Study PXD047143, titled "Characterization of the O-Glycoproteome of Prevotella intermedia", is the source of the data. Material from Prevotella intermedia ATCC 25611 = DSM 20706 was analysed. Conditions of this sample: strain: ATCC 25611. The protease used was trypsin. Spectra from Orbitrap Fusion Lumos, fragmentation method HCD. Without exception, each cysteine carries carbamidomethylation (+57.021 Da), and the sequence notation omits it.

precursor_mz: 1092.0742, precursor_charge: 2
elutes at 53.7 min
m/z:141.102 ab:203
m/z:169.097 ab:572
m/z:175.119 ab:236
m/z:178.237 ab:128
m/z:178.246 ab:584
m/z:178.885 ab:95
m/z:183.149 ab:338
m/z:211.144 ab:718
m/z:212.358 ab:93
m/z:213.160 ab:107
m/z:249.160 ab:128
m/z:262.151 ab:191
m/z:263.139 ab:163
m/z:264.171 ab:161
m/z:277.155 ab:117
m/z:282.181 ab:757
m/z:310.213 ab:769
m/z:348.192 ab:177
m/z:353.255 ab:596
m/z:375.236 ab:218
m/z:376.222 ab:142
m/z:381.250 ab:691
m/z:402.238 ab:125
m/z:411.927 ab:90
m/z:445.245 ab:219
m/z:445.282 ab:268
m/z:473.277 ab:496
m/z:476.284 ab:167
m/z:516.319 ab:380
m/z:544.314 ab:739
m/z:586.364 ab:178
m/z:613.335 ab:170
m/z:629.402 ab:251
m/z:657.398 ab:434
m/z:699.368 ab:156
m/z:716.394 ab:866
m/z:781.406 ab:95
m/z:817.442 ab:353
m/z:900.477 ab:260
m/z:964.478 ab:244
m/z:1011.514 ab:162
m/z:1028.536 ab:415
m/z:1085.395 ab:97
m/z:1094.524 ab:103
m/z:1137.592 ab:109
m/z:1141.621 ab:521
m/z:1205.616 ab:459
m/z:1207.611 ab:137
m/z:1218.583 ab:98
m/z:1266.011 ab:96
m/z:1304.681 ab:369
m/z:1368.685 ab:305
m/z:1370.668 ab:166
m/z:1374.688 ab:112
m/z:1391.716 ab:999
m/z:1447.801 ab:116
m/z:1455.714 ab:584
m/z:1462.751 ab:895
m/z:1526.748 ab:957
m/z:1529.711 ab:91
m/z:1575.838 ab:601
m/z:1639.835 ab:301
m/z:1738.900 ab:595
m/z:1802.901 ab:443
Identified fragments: y1 (175.119) | y2 (262.151) | y3 (375.236) | y4 (476.284) | y6 (716.394) | y7 (817.442) | y8 (964.478) | y10 (1205.616) | y11 (1368.685) | y12 (1455.714) | y13 (1526.748) | y14 (1639.835) | y15 (1802.901) | b2 (169.097) | b3 (282.181) | b4 (381.250) | b5 (544.314) | b6 (657.398) | y6-NH3 (699.368) | y8-CH4SO (900.477) | y9-CH4SO (1028.536) | y10-CH4SO (1141.621) | y11-CH4SO (1304.681) | y12-CH4SO (1391.716) | y13-CH4SO (1462.751) | y14-CH4SO (1575.838) | y15-CH4SO (1738.900) | b3-H2O (264.171) | a2 (141.102) | a4 (353.255) | a5 (516.319) | a6 (629.402) | PL-CO internal (183.149) | PL internal (211.144) | LV internal (213.160) | YI-CO internal (249.160) | VY internal (263.139) | YI internal (277.155) | PLV internal (310.213) | YIA internal (348.192) | LVY internal (376.222) | PLVY internal (473.277) | PLVYI internal (586.364)
Peptide call: APLVYIASYLQM[Oxidation]TPE[Methyl]TLSR
Reliability: highly likely
Runners-up: none
Mass error: -0.2 ppm
Share of listed intensity explained: 85%
Bond coverage: 15 of 18
Measured neutral mass: 2182.134 Da